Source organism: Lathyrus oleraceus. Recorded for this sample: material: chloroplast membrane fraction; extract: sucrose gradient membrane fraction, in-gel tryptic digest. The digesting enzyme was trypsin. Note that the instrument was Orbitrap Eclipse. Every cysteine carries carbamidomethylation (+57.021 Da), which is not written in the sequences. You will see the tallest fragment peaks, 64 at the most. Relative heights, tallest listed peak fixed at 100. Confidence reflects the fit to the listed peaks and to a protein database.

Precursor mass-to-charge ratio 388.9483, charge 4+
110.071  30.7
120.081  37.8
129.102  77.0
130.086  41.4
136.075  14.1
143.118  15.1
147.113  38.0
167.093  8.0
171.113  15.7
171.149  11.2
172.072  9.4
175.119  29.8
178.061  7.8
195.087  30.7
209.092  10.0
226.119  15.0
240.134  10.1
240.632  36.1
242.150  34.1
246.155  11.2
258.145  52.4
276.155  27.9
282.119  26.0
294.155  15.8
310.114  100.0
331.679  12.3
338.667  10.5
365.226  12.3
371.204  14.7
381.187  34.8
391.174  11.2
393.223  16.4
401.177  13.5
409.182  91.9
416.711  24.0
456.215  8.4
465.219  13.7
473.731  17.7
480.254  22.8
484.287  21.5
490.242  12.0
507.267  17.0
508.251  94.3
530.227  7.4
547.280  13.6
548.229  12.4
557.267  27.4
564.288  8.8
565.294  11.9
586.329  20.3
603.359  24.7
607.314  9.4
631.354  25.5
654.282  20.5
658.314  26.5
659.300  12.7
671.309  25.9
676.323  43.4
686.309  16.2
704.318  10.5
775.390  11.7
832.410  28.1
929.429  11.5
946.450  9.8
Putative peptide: N[Deamidated]GHVVVNGVERDEK - 0.90
PTMs: deamidation on N1; Formula: C64H105N21O24; Explained intensity: 65%; Bond coverage: 10 of 13
Assigned peaks:
110.071 → imm(H)
129.102 → y_1-H2O
130.086 → y_1-NH3
147.113 → y_1
167.093 → internal-GH-CO
172.072 → internal-NG
195.087 → internal-GH
258.145 → y_2-H2O
276.155 → y_2
282.119 → a_3
294.155 → internal-GHV
310.114 → b_3
338.667 → y_5 2+
381.187 → b_8-NH3 2+
391.174 → b_4-H2O
393.223 → internal-GHVV
401.177 → internal-ERD
409.182 → b_4
416.711 → y_7 2+
465.219 → y_8-NH3 2+
473.731 → y_8 2+
480.254 → a_5
490.242 → b_5-H2O
508.251 → b_5
547.280 → y_4
564.288 → y_10-NH3 2+
607.314 → b_6
658.314 → y_5-H2O
659.300 → y_5-NH3
676.323 → y_5
775.390 → y_6
832.410 → y_7
929.429 → y_8-NH3
946.450 → y_8